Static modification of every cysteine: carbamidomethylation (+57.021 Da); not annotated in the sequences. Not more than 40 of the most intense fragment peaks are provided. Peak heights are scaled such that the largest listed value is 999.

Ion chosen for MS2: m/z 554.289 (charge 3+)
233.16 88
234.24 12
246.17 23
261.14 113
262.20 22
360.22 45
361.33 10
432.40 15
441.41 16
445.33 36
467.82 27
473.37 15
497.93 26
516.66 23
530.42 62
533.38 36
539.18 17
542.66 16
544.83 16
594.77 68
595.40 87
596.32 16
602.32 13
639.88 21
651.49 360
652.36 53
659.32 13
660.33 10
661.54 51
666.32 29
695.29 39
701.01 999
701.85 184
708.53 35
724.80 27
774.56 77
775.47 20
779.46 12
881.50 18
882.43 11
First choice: IFVIEGLHPM[Oxidation]FDAR
P(correct): 0.99
Other possibilities: nothing close
Modified residues: oxidation on M10
Formula: C77H117N19O20S
Bond coverage: 6 of 13
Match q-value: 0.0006
Protein: Phosphoribulokinase (KP509_37G044300, A0A8T2Q8H4)
Protein positions: 183-196
Taxon: Ceratopteris richardii
Residues whose order the peaks leave open: G6-D12, A13-R14
Peak labels:
233.16 88 a2
234.24 12 ?
246.17 23 y2
261.14 113 b2
262.20 22 ?
360.22 45 b3
361.33 10 ?
432.40 15 ?
441.41 16 ?
445.33 36 ?
467.82 27 ?
473.37 15 ?
497.93 26 ?
516.66 23 ?
530.42 62 y9^2
533.38 36 ?
539.18 17 ?
542.66 16 ?
544.83 16 ?
594.77 68 y10^2
595.40 87 ?
596.32 16 ?
602.32 13 ?
639.88 21 ?
651.49 360 y11^2
652.36 53 ?
659.32 13 ?
660.33 10 ?
661.54 51 ?
666.32 29 ?
695.29 39 ?
701.01 999 y12^2
701.85 184 ?
708.53 35 b12^2
724.80 27 ?
774.56 77 y13^2
775.47 20 ?
779.46 12 ?
881.50 18 ?
882.43 11 ?

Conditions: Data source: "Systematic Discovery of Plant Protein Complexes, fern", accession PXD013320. The specimen is from Ceratopteris richardii. Conditions of this sample: run type: fraction series; material: frond extract; extract: native extract, size exclusion chromatography. The digestion used trypsin. Instrument: Orbitrap Fusion. Fragment masses are of low resolution, good to about 0.5 m/z.